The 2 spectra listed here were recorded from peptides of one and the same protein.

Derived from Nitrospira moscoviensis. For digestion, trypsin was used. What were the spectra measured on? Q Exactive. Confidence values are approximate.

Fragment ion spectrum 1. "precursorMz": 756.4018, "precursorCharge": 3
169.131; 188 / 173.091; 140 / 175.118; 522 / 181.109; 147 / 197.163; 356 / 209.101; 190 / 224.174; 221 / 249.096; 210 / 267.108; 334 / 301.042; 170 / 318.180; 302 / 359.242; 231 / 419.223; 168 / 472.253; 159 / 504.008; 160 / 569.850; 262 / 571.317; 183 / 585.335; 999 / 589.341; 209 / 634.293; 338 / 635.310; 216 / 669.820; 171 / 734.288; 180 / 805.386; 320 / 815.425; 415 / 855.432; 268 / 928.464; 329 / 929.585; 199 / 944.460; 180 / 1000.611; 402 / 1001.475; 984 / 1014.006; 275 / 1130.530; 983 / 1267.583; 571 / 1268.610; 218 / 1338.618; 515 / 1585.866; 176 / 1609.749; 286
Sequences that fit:
1. KLGLFVTAVAHEGETEPELAR | confident, 99%
Identified fragments:
175.118	y(1)
359.242	y(3)
585.335	y(5)
815.425	y(7)
944.460	y(8)
1001.475	y(9)
1130.530	y(10)
1267.583	y(11)
634.293	y(11)²⁺
1338.618	y(12)
669.820	y(12)²⁺
1609.749	y(15)
805.386	y(15)²⁺
928.464	y(17)²⁺
929.585	b(9)
1000.611	b(10)
224.174	b(2)-H2O
173.091	int TA
181.109	int AH-CO
209.101	int AH
249.096	int HE-H2O
267.108	int HE
318.180	int GLF
419.223	int FVTA

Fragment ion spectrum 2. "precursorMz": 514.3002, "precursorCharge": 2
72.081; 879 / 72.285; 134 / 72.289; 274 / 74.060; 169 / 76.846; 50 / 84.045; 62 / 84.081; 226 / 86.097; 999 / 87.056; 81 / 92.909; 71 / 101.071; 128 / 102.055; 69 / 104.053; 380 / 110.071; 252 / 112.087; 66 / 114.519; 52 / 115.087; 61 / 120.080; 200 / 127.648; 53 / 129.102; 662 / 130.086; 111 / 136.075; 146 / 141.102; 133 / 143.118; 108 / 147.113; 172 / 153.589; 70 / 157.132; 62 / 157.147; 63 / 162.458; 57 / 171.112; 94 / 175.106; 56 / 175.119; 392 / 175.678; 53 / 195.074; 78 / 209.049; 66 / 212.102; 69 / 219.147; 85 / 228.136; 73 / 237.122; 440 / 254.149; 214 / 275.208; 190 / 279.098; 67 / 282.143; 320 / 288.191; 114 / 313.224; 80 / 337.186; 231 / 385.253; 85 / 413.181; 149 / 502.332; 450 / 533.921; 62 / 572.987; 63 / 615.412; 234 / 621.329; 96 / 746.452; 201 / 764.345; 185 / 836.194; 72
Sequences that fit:
1. [Gln->pyro-Glu]-QAVMLGGIKK | confident, 99%
Identified fragments:
147.113	y(1)
275.208	y(2)
502.332	y(5)
615.412	y(6)
746.452	y(7)
282.143	b(3)
413.181	b(4)
129.102	y(1)-H2O
130.086	y(1)-NH3
84.045	a(1)
254.149	a(3)
143.118	int AV-CO
171.112	int AV
72.081	V immonium
84.081	K-NH3 immonium
86.097	L/I immonium
101.071	Q immonium
104.053	M immonium

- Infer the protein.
  UDP-2,3-diacylglucosamine pyrophosphatase (NITMOv2_3535, A0A0K2GH48).

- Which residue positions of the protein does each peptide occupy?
  KLGLFVTAVAHEGETEPELAR (30-50), QAVMLGGIKK (77-86).

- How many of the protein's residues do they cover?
  Coverage 11% (31/280 residues).